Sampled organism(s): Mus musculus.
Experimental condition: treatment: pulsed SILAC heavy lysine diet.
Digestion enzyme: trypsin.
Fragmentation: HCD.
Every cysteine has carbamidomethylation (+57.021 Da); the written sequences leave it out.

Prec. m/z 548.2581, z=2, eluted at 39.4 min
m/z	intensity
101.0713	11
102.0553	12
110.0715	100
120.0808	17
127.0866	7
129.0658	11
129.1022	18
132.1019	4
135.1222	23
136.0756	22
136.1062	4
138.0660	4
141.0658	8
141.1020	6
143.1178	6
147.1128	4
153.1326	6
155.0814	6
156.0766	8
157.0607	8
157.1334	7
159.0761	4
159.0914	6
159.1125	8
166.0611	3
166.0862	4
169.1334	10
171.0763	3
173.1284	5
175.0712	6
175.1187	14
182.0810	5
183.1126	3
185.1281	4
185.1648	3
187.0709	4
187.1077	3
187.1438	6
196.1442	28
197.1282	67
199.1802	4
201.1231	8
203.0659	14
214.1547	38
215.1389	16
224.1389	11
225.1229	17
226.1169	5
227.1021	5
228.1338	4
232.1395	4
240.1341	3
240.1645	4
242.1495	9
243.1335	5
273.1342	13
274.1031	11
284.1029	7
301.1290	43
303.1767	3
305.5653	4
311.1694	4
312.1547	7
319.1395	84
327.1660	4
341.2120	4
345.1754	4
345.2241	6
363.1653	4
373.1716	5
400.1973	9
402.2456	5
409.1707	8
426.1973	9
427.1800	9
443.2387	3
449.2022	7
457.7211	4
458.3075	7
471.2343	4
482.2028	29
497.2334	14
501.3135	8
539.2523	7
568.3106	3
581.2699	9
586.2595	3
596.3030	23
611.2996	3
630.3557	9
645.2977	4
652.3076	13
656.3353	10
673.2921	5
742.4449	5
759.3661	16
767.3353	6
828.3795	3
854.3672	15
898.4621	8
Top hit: QLSDAVYHY [0.99]
Modified residues: none
Precursor mass error: -1.5 ppm
Share of listed intensity explained: 54%
Backbone bonds with an ion: 7 of 8
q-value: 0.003
Observed mass: 1094.502 Da
Fragment assignments: Imm-H 110.0715, y2 319.1395, y2-H2O 301.1290, a2 214.1547, y3 482.2028, b6-H2O 596.3030, Imm-Y 136.0756, b2-NH3 225.1229, b7-H2O 759.3661, y7 854.3672, b5-H2O 497.2334, int(SD) 203.0659, y5 652.3076, a1 101.0713, int(SDA) 274.1031, b2-H2O 224.1389, int(VYH) 400.1973, b4-H2O 426.1973, b4-NH3 427.1800, b2 242.1495, y4 581.2699, int(LS) 201.1231, b3-NH3 312.1547, int(DAVY) 449.2022, prec-H2O++ 539.2523, y6 767.3353, int(SD-CO) 175.0712, y1 182.0810, int(LS-CO) 173.1284, int(SDAV) 373.1716, int(AVYH) 471.2343, int(DA-CO) 159.0761, int(DA) 187.0709, b8++ 457.7211, b3-H2O 311.1694, int(LS-H2O) 183.1126